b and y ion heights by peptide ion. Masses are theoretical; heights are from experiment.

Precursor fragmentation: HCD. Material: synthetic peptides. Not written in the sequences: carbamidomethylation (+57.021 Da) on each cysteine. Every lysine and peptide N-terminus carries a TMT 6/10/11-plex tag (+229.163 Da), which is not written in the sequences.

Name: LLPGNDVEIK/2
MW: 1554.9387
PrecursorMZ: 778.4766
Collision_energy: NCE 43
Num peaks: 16
343.254 100 b1
376.276 32 y1
456.338 40 b2
489.360 21 y2
610.413 2 b4
618.402 14 y3
717.471 13 y4
724.456 1 b5
832.498 2 y5
839.482 8 b6
938.551 2 b7
946.541 2 y6
1003.562 3 y7
1067.593 3 b8
1100.615 14 y8
1213.699 2 y9

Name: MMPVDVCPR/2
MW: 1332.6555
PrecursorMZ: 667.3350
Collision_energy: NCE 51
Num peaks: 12
175.119 36 y1
272.172 34 y2
361.211 100 b1
432.202 9 y3
492.251 85 b2
531.271 48 y4
589.304 6 b3
646.298 4 y5
688.372 6 b4
803.399 33 b5
842.419 4 y7
973.459 2 y8

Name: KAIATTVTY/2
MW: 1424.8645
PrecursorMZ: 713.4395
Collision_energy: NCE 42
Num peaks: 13
182.081 24 y1
283.129 21 y2
421.797 87 b4^2
472.321 100 b5^2
522.845 53 b6^2
572.379 5 b7^2
587.428 35 b1
658.465 33 b2
771.549 24 b3
842.586 23 b4
943.634 16 b5
1044.682 8 b6
1143.750 1 b7

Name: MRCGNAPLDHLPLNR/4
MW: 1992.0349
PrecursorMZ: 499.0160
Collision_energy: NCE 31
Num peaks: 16
175.119 3 y1
250.153 5 y4^2
289.162 1 y2
375.224 1 y6^2
402.246 3 y3
460.226 6 b6^2
461.227 12 b10^3
499.299 95 y4
508.752 2 b7^2
565.294 5 b8^2
612.383 8 y5
622.807 100 b9^2
677.342 3 b3
691.337 17 b10^2
749.442 1 y6
1244.608 2 b9